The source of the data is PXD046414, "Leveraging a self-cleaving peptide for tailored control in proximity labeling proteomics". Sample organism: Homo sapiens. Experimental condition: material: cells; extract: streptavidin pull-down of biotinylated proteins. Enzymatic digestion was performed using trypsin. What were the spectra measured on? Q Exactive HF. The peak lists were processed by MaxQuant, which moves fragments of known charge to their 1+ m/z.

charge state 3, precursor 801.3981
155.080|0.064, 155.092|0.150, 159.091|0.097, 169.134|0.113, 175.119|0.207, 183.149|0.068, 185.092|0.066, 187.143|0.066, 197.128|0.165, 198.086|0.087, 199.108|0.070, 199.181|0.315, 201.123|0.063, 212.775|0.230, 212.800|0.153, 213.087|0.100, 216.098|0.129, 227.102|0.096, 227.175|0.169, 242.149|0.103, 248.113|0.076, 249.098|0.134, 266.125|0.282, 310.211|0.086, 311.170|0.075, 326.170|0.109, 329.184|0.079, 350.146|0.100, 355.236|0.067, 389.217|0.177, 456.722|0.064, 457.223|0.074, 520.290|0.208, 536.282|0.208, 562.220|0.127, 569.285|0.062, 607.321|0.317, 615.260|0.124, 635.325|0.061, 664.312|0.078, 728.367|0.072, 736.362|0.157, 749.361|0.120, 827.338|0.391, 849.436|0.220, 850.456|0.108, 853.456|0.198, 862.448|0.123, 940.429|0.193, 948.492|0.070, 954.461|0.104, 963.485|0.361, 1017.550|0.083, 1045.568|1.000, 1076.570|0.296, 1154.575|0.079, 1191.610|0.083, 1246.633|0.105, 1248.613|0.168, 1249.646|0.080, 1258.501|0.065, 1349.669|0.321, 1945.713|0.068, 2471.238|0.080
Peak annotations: 175.119 = y1 | 520.290 = y4 | 635.325 = y5 | 749.361 = y6 | 862.448 = y7 | 963.485 = y8 | 1076.570 = y9 | 1191.610 = y10 | 1248.613 = y11 | 1349.669 = y12 | 266.125 = b2 | 615.260 = b5 | 827.338 = b7 | 940.429 = b8 | 1154.575 = b10 | 248.113 = b2-H2O | 249.098 = b2-NH3 | 311.170 = internal-TLN-H2O | 326.170 = internal-PDL | 329.184 = internal-TLN | 350.146 = internal-PDH
Likeliest peptide: HQPDHPDLLTGDLTLNDIMTR
Certainty: 99%
Formula: C102H164N30O35S
Explained intensity: 38%
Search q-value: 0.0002
From protein: Nuclear factor related to kappa-B-binding protein (NFRKB, Q6P4R8)
Observed mass: 2401.172 Da
Stretches of unproven order: H1-Q2, P3-H5, P6-D7, I18-T20